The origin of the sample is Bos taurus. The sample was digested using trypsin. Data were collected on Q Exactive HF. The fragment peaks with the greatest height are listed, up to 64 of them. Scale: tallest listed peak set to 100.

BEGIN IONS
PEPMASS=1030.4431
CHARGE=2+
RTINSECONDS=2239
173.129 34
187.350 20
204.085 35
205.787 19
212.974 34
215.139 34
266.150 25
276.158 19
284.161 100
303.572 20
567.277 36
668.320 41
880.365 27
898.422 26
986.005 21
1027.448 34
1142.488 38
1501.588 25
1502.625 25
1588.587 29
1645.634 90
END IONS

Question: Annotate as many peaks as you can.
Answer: 276.158 (y2); 567.277 (y4); 668.320 (y5); 898.422 (y7); 1027.448 (y8); 1142.488 (y9); 1501.588 (y12); 1588.587 (y13); 1645.634 (y14); 215.139 (b2); 284.161 (b3-H2O)

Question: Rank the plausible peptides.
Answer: LTSIGSDEDDETETYQEK
Probability: 99%

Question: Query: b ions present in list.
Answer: b2.